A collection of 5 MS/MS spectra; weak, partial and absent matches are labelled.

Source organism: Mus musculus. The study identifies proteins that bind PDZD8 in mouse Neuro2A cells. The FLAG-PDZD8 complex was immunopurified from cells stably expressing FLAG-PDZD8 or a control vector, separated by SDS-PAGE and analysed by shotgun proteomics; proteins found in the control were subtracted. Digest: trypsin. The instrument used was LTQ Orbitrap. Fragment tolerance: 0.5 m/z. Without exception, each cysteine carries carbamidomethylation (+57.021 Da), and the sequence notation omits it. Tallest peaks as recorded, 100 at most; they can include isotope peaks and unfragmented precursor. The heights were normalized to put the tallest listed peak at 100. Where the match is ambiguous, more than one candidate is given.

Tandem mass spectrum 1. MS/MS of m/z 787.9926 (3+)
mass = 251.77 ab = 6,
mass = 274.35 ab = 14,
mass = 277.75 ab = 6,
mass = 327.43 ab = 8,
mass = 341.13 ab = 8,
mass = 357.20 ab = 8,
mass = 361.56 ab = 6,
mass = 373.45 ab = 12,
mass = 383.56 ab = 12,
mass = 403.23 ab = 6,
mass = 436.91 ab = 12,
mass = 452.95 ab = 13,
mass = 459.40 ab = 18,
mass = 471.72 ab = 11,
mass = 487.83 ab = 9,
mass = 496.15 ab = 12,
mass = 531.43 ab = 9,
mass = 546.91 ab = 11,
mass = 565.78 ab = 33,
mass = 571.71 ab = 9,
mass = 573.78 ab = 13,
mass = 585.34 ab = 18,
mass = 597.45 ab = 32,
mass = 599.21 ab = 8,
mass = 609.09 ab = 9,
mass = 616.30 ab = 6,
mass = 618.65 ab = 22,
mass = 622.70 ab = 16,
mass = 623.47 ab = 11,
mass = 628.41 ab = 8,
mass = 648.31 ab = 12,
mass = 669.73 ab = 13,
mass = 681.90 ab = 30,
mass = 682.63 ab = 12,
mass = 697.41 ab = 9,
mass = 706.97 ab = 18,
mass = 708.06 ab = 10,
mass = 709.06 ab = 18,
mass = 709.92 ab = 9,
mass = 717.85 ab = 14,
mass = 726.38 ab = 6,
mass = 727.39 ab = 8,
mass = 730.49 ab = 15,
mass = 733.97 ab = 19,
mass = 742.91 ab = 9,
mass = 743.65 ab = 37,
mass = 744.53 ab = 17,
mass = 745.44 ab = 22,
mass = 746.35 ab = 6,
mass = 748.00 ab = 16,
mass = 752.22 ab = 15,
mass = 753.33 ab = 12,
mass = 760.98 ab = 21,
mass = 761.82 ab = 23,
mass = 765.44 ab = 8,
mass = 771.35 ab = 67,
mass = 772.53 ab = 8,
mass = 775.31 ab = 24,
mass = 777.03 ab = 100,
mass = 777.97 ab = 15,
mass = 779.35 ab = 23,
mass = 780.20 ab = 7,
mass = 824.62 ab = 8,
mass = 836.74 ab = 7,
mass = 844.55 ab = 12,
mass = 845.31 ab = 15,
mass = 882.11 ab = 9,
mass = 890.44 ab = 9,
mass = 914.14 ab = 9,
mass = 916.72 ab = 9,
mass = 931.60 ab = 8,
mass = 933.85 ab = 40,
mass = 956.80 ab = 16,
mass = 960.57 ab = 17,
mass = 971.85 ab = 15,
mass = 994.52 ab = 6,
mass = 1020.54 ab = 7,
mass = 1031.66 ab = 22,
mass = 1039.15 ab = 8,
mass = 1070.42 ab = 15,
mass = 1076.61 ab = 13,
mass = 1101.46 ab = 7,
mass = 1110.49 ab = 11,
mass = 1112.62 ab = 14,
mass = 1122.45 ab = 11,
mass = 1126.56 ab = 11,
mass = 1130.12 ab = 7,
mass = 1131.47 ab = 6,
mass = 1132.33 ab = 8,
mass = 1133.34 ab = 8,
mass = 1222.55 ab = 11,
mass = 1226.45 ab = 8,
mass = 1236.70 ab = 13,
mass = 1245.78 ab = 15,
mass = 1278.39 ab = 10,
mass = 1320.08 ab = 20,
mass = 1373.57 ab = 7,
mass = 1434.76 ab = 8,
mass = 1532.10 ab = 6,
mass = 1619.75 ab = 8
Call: unidentified
Measured neutral mass: 2360.956 Da

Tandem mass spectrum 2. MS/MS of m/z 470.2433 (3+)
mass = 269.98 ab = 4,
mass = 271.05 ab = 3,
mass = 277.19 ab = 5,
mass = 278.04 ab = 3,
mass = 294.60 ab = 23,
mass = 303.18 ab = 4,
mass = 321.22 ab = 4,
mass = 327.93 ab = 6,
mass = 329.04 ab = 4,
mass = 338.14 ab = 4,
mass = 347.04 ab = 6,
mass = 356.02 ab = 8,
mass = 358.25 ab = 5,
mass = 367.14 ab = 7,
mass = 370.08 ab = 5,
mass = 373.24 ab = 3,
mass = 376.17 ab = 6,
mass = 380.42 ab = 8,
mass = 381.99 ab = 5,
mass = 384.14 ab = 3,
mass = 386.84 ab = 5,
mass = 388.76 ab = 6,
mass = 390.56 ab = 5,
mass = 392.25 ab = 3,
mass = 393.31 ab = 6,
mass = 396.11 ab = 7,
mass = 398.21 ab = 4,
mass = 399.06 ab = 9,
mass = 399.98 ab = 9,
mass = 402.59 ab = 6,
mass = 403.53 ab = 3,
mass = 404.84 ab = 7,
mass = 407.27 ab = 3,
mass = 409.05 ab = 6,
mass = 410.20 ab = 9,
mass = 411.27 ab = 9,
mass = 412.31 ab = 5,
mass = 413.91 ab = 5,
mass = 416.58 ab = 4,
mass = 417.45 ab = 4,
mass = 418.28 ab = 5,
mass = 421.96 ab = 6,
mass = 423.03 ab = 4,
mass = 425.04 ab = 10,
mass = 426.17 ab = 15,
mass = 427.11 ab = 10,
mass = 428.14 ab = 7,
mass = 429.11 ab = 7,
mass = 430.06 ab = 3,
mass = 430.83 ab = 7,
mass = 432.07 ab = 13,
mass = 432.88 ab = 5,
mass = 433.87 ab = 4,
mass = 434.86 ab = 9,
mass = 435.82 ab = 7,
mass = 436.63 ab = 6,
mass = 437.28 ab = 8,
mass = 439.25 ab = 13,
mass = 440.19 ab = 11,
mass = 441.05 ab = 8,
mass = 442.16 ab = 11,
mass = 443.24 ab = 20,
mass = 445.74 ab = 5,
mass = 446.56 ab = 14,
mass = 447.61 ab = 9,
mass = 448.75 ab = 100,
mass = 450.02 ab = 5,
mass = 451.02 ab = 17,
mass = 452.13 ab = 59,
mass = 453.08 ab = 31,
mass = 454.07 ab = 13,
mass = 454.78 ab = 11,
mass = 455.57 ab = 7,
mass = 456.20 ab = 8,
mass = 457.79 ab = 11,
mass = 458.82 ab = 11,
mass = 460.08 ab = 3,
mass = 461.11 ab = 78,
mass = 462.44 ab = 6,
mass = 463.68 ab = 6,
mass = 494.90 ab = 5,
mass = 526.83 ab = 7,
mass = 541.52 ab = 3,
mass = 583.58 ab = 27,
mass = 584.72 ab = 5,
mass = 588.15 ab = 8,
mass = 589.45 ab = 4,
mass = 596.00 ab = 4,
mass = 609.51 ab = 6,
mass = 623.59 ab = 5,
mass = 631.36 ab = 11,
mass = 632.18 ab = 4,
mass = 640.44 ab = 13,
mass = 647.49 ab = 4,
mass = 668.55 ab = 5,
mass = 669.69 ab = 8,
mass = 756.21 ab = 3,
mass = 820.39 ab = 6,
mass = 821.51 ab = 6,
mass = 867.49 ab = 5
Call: GGKLDM[Oxidation]SDLKAEK via the M+1 peak
Assignment confidence: 90%
Modifications: oxidation on M6
Share of listed intensity explained: 10%
Backbone bonds with an ion: 5 of 12
Measured neutral mass: 1407.708 Da (M+1 peak)
Peak annotations: 583.58 is y10^2, 432.07 is y11^3, 451.02 is y12^3, 820.39 is b8, 631.36 is b12^2, 443.24 is a5

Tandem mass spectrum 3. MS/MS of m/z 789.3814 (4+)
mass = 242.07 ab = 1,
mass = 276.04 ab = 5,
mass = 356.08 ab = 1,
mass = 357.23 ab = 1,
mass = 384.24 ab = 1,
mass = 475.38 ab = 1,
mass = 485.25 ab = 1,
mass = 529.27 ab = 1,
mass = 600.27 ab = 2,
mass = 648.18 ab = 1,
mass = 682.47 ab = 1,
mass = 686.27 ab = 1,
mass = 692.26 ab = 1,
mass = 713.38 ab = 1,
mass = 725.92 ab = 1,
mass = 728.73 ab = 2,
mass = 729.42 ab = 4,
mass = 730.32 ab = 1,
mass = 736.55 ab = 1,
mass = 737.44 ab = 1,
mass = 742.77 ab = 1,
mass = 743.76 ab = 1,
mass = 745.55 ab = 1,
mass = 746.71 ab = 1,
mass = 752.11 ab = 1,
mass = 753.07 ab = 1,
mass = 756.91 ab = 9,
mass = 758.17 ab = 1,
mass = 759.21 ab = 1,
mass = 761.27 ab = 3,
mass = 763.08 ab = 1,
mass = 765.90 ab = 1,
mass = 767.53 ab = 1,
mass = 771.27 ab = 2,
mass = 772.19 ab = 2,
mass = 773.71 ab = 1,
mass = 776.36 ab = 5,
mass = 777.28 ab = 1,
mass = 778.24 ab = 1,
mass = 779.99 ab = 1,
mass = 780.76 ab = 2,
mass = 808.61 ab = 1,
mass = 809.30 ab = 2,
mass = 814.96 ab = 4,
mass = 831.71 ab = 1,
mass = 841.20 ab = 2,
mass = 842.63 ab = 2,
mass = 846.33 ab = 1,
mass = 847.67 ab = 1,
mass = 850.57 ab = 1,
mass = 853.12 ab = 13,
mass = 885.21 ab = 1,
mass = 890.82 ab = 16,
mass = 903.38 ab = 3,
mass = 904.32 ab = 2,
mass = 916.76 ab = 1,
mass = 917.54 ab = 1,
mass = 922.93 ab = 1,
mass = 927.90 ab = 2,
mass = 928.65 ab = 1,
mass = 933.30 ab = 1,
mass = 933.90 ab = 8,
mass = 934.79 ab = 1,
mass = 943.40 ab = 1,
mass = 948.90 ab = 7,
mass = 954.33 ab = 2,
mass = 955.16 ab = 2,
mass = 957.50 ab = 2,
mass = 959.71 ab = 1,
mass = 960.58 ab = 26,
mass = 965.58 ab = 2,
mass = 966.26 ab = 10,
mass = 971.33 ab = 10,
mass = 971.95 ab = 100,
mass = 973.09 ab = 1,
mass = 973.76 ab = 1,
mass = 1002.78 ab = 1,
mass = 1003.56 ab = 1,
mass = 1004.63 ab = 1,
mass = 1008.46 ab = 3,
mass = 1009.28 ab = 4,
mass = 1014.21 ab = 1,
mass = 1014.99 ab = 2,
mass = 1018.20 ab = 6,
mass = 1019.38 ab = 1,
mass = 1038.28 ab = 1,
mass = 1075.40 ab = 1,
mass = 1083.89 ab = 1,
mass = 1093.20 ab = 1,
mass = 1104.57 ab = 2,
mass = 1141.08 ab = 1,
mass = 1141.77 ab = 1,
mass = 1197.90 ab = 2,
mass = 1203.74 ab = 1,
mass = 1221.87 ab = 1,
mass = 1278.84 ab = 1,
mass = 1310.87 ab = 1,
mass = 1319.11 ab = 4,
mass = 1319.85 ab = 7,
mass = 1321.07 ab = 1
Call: LQNEIDQELEHNNSLVREEKETNDTR via the M+1 peak
Assignment confidence: 70%
Measured neutral mass: 3153.496 Da (M+1 peak)
Peak annotations: 276.04 is y2, 903.38 is y15^2, 971.95 is y16^2, 853.12 is y21^3, 890.82 is y22^3, 933.90 is y23^3, 960.58 is b24^3, 1104.57 is y9-NH3

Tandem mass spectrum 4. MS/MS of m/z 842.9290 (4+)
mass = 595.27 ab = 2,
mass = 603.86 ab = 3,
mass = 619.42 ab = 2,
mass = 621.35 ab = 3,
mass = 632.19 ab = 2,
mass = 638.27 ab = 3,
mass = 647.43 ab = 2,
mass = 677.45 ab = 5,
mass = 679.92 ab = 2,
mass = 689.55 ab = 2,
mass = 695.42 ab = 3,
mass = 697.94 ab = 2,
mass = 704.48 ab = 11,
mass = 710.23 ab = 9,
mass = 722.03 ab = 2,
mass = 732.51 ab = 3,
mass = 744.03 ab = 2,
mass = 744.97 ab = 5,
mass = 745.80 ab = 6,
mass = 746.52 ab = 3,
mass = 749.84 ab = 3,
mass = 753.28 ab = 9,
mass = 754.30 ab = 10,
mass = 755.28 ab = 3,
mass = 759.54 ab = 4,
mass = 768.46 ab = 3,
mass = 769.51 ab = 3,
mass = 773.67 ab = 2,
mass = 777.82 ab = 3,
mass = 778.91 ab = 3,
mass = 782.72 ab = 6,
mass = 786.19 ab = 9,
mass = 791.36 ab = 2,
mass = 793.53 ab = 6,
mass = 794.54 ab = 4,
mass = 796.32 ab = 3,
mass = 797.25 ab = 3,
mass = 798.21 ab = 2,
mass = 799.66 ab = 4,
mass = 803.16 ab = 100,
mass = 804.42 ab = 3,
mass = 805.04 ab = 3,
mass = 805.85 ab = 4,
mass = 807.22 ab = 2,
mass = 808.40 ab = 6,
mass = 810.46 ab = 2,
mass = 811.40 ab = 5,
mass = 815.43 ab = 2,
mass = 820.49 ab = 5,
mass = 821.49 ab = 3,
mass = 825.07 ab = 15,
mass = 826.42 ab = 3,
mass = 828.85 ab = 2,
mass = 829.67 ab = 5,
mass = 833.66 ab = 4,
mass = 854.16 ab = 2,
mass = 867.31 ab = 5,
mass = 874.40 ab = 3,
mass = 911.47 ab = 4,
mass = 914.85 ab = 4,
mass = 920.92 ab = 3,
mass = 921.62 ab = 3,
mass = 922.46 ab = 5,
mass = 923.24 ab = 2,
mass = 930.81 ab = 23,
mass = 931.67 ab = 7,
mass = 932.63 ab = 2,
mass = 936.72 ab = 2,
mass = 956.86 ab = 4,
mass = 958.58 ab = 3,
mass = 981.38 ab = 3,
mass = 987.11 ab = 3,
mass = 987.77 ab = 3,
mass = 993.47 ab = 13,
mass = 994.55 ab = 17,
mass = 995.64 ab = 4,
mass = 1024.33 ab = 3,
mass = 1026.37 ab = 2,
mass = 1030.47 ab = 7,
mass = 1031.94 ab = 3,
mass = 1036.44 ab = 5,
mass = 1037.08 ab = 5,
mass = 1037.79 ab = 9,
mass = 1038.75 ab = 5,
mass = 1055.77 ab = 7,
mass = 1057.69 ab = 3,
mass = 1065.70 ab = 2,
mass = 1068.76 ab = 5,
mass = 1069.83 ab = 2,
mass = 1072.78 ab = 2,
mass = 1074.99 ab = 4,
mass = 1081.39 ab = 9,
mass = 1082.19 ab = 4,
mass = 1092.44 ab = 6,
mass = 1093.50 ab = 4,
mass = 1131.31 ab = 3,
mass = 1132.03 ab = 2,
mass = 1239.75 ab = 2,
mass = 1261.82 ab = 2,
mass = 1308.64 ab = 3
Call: EKELHLVEEVSTLPKEEHFVGQMSLSENK via the M+2 peak
Assignment confidence: 99%
Modifications: none
Share of listed intensity explained: 40%
Backbone bonds with an ion: 9 of 28
Species: Mus musculus
Measured neutral mass: 3367.687 Da (M+2 peak)
Peak annotations: 677.45 is y6, 808.40 is y7, 993.47 is y9, 930.81 is y16^2, 1037.79 is y18^2, 1081.39 is y19^2, 994.55 is y26^3, 803.16 is b14^2, 710.23 is b18^3, 753.28 is y13^2 or b19-H2O^3, 754.30 is y20^3 or b13^2

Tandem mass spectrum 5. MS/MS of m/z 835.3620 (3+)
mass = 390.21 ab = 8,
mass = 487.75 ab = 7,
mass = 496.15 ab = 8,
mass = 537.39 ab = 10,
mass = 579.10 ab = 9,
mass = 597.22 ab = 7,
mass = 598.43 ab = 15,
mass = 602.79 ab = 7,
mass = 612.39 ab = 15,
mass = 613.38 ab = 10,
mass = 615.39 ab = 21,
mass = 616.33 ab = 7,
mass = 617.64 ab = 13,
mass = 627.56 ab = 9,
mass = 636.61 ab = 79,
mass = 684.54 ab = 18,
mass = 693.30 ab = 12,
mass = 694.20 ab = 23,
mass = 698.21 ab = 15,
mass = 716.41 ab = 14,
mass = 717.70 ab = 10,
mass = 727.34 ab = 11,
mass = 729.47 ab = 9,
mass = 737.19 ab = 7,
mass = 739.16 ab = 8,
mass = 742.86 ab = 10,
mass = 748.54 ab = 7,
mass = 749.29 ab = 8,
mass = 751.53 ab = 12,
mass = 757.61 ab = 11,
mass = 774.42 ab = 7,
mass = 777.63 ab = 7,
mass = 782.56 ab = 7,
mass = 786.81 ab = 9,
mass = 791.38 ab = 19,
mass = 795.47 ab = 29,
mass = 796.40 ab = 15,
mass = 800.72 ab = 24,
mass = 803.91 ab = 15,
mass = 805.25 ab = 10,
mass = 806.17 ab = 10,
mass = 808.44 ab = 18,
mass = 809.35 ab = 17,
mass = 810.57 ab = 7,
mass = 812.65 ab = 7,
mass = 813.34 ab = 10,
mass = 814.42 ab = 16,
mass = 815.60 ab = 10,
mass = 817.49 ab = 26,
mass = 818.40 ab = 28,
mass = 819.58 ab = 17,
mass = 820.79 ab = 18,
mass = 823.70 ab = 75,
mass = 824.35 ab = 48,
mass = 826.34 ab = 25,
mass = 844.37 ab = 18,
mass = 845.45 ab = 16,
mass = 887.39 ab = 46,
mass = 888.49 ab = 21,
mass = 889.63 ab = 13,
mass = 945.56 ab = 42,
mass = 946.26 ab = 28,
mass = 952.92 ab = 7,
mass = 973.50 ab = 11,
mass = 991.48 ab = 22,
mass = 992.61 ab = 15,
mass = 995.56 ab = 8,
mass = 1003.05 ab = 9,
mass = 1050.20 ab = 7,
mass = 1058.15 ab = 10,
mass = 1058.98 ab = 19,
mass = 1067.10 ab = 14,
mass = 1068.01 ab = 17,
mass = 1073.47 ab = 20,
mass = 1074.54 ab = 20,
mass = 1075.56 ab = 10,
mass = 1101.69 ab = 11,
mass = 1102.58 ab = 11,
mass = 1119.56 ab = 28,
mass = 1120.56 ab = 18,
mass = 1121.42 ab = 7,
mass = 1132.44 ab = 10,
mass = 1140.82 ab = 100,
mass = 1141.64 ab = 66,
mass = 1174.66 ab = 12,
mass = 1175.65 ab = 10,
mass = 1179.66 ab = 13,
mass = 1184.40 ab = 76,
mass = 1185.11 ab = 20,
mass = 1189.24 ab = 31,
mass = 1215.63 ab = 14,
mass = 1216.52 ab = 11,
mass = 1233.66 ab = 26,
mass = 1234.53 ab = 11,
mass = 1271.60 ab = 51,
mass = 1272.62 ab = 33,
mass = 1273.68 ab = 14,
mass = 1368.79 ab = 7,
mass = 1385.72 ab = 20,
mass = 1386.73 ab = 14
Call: HSFQDTQFQNPTWCDYCK[Methyl]K
Assignment confidence: 60%
Close rivals: HSFQDTQFQNPTWCD[Methyl]YCKK (25%)
The doubt is over which residue is modified.
Species: Mus musculus
Measured neutral mass: 2503.064 Da
Peak annotations, taking the likeliest candidate: 612.39 is y4, 727.34 is y5, 887.39 is y6, 1073.47 is y7, 537.39 is y7^2, 1174.66 is y8, 1271.60 is y9, 636.61 is y9^2, 1385.72 is y10, 693.30 is y10^2, 757.61 is y11^2, 945.56 is y14^2, 1003.05 is y15^2, 1067.10 is y16^2, 1140.82 is y17^2, 1184.40 is y18^2, 615.39 is b5, 844.37 is b7, 991.48 is b8, 1119.56 is b9, 1233.66 is b10, 1179.66 is b18^2, 748.54 is y11-H2O^2, 826.34 is b7-H2O, 973.50 is b8-H2O, 716.41 is b6 or b12^2, 616.33 is b5 M+1, 888.49 is y6 M+1, 992.61 is b8 M+1, 1120.56 is b9 M+1, 1175.65 is y8 M+1, 1234.53 is b10 M+1, 1272.62 is y9 M+1, 1386.73 is y10 M+1